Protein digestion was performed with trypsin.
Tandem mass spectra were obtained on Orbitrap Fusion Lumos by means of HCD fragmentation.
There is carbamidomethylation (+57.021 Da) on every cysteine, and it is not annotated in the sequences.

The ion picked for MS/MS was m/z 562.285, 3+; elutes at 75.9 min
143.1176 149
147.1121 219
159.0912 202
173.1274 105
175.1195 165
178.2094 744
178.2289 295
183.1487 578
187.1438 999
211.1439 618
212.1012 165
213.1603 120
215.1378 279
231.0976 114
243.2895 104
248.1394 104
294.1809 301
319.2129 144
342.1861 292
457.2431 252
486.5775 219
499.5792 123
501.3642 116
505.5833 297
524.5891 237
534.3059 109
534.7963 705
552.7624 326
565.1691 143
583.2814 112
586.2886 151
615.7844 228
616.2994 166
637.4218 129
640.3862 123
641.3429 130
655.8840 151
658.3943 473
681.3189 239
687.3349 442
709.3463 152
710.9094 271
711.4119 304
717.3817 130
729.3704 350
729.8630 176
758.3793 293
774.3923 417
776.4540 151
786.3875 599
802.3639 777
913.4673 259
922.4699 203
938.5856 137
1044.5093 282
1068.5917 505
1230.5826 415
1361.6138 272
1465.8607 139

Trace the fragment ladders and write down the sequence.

The precursor m/z of 562.285 at charge 3+ translates to a neutral mass of 1683.833 Da.

y series, read from the C-terminus, starting from water plus a proton (19.018):
y1 147.1121: +128.0943 = K
y2 294.1809: +147.0688 = F
y3 457.2431: +163.0622 = Y
y4 586.2886: +129.0455 = E
y5 687.3349: +101.0463 = T
y6 802.3639: +115.0290 = D
y ion 1044.5093: +242.1454 = a gap that fits E + L/I, or K + N (order open)
y ion 1230.5826: +186.0733 = W
y ion 1361.6138: +131.0312 = M
What is left from the last y ion to MH+: 323.23 = a gap that this step does not resolve

In the b series, reading runs from the N-terminus and begins at a proton (1.007):
b2 211.1439: +210.1366 = a gap that fits L/I + P (order open)
b ion 641.3429: +430.1990 = a gap that this step does not resolve

b 211.1439 plus y 1361.6138 differs from the neutral mass plus two protons by 113.09 = L/I

That gives <gap 210.1366>LMW<gap 242.1454>DTEYFK; these steps do not settle the rest. I and L are not distinguished.

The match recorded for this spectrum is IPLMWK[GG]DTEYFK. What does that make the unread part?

Gap 210.1366 -> IP (210.137)
Gap 242.1454 -> K[GG] (242.138)
The whole peptide comes to 1683.833 Da, against 1683.833 measured.

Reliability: confident
Peak labels: 147.11 is y1+; 294.18 is y2+; 457.24 is y3+; 586.29 is y4+; 687.33 is y5+; 802.36 is y6+; 1044.51 is y7+; 1230.58 is y8+; 615.78 is y8++; 1361.61 is y9+; 681.32 is y9++; 786.39 is y11++; 524.59 is y11+++; 211.14 is b2+; 641.34 is b5+; 183.15 is a2+; 342.19 is int PLM; 159.09 is imm(W)